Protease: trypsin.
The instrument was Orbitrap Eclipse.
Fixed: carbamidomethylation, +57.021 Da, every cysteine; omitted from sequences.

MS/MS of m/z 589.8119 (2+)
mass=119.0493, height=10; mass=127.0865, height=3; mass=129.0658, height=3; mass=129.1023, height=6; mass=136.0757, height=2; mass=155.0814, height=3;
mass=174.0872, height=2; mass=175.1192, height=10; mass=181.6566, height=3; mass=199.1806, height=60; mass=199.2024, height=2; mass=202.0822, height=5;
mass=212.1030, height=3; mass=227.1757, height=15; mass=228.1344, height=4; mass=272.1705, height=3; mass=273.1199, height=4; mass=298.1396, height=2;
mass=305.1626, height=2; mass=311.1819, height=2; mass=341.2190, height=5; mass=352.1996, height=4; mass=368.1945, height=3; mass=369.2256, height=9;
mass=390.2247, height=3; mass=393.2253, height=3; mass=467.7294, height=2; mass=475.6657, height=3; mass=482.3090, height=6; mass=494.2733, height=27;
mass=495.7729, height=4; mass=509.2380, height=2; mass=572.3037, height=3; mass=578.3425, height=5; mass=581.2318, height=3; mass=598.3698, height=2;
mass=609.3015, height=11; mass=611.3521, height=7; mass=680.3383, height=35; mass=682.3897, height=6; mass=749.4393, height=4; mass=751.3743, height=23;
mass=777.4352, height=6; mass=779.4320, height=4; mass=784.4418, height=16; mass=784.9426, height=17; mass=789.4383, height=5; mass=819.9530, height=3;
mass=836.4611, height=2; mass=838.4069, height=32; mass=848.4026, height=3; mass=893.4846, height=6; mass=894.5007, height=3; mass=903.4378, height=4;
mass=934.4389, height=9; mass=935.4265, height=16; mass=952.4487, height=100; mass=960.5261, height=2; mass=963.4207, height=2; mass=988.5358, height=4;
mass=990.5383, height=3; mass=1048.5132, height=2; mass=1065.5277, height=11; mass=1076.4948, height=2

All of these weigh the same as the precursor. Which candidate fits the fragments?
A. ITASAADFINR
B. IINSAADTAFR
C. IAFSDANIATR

B = IINSAADTAFR.

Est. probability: 0.99
Interpreted peaks: [(952.45, "y9"), (199.18, "a2"), (680.34, "y6"), (838.41, "y8"), (494.27, "y4"), (751.37, "y7"), (935.43, "y9-NH3"), (227.18, "b2"), (609.30, "y5"), (1065.53, "y10"), (175.12, "y1"), (934.44, "y9-H2O"), (341.22, "b3"), (202.08, "internal NS"), (273.12, "internal NSA"), (228.13, "internal IN"), (393.23, "y3"), (1048.51, "y10-NH3"), (305.16, "y2-NH3"), (174.09, "internal NS-CO")]
Likely also present: GAAPGRPVAPGGPAELPPR (3+, m/z 589.66): b2 129.07, y2 272.17, y3 369.23, y4 482.31, y5 611.35, y6 682.39, b9 777.44, y8 836.46, y9 893.48, b12 988.54, y10 990.54